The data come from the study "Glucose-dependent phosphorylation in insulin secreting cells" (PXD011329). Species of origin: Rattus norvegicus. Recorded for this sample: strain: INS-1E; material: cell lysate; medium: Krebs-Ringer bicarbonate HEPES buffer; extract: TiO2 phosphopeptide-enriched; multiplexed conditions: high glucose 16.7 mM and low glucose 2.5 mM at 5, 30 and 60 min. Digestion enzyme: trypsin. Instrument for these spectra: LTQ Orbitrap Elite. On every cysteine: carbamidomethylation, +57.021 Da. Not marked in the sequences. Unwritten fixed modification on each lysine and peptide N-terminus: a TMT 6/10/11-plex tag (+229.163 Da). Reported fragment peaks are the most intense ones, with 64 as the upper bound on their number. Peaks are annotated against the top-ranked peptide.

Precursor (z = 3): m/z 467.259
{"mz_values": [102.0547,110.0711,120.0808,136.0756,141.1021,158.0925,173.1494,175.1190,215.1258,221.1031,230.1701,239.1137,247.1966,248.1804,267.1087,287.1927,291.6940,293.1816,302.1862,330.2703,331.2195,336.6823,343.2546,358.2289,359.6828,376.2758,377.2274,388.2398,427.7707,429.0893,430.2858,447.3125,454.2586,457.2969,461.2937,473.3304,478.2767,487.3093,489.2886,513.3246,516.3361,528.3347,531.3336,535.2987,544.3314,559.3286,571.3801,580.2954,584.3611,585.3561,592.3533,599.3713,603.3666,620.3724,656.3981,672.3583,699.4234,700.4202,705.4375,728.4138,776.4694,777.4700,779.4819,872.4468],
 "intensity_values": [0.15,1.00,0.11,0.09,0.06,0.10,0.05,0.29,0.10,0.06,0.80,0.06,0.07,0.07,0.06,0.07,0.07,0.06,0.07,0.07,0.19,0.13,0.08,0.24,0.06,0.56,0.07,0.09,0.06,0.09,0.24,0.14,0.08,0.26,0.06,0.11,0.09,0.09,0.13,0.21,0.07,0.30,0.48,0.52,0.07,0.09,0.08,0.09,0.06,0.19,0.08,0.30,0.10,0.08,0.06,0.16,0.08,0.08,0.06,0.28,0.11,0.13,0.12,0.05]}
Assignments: 102.0547: Imm-E | 110.0711: Imm-H | 120.0808: Imm-F | 158.0925: y1-NH3 | 175.1190: y1 | 230.1701: whole tag | 336.6823: y6(2+) | 358.2289: b1 | 457.2969: b2 | 478.2767: y4 | 528.3347: b3 | 535.2987: y5 | 571.3801: a4 | 599.3713: b4 | 672.3583: y6 | 700.4202: a5 | 728.4138: b5
First choice: QVAAEHGFGVR [very high, 99%]
Modified residues: only the fixed ones | Chemical formula: C59[13C]4H99N18[15N]O17 | Share of listed intensity explained: 49% | Backbone bonds with an ion: 8 of 10 | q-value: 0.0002 | Protein's organism: Rattus norvegicus